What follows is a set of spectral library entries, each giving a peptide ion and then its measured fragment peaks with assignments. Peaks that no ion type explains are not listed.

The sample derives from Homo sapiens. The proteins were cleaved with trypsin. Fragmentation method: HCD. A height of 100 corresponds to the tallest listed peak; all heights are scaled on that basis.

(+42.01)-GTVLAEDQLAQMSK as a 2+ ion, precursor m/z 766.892
129.103 | 5.7 (y1-H2O)
130.087 | 3.8 (y1-NH3)
147.114 | 14.4 (y1)
201.089 | 16.6 (b2)
201.125 | 2.9 (TV internal)
234.146 | 21.2 (y2)
242.152 | 19.1 (QL internal)
272.162 | 19.1 (a3)
282.147 | 44.3 (b3-H2O)
300.158 | 100.0 (b3)
365.188 | 22.8 (y3)
413.243 | 57.7 (b4)
456.285 | 4.8 (a5)
475.237 | 3.0 (y4-H2O)
476.219 | 10.8 (y4-NH3)
484.281 | 19.9 (b5)
493.251 | 16.8 (y4)
564.284 | 29.8 (y5)
677.369 | 15.9 (y6)
788.408 | 4.4 (y7-NH3)
805.424 | 8.9 (y7)
920.453 | 27.9 (y8)
969.493 | 11.2 (b9)
1049.504 | 40.3 (y9)
1103.511 | 5.9 (y10-NH3)
1120.542 | 61.8 (y10)
1233.626 | 33.2 (y11)
Match confidence: firm, 99%

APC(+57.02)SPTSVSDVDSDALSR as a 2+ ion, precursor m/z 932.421
133.043 | 25.9 (immonium C(cam))
141.101 | 49.5 (a2)
169.097 | 30.1 (b2)
175.119 | 42.1 (y1)
199.107 | 11.5 (PT internal)
230.094 | 10.1 (PC(+57.02)-CO internal)
245.122 | 7.3 (y2-NH3)
258.090 | 33.1 (PC(+57.02) internal)
262.150 | 9.7 (y2)
268.127 | 10.0 (SPT-H2O internal)
286.139 | 8.8 (SPT internal)
327.112 | 7.6 (PC(+57.02)S-H2O internal)
329.127 | 56.3 (b3)
345.120 | 42.3 (PC(+57.02)S internal)
388.163 | 9.9 (a4)
398.148 | 10.8 (b4-H2O)
416.157 | 40.4 (b4)
446.269 | 52.3 (y4)
648.326 | 39.1 (y6)
763.350 | 13.4 (y7)
862.416 | 29.1 (y8)
1064.485 | 100.0 (y10)
1163.547 | 25.6 (y11)
1250.559 | 27.2 (y12)
1351.607 | 21.2 (y13)
1431.656 | 12.3 (y14-NH3)
1448.681 | 91.2 (y14)
1535.690 | 33.4 (y15)
Match confidence: firm, 99%